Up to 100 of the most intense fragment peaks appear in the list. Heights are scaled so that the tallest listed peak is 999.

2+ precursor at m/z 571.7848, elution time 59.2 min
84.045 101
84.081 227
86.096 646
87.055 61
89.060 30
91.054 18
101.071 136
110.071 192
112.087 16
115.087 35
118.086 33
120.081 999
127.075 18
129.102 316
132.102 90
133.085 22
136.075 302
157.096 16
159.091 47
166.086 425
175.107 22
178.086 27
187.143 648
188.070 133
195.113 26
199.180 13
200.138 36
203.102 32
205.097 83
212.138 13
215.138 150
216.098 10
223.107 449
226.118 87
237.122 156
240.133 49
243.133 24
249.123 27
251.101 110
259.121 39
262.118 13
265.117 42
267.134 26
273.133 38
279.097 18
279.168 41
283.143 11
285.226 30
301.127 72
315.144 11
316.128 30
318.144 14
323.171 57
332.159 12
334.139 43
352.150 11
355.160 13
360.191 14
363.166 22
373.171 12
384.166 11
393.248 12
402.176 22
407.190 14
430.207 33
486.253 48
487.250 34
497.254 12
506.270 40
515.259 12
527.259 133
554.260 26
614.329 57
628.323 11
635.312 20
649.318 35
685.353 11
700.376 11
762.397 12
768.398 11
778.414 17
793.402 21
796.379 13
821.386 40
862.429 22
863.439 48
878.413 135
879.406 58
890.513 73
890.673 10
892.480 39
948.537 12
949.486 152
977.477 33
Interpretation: SYVRWEGVF
Estimated probability: 99%
Theoretical neutral mass: 1141.5556 Da
Precursor error: -0.5 ppm
Cleavages seen: 6 of 8
Protein match: Solute carrier family 38 member 10 (SLC38A10, Q9HBR0)
Taxon: Homo sapiens
Neutral mass: 1141.555 Da
Order not shown by the fragments: S1-Y2, W5-E6
Fragment assignments:
120.081  F immonium
223.107  a2
166.086  y1
136.075  Y immonium
949.486  a8
878.413  b7
251.101  b2
84.045  E-H2O immonium
159.091  W immonium
506.270  b4
821.386  b6
892.480  y7
977.477  b8
793.402  y6
112.087  R-NH3 immonium
332.159  b3-H2O

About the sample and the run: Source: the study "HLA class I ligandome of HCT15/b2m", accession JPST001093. The sample material stems from Homo sapiens. Prep note: protease digestion skipped. MS used: Q Exactive.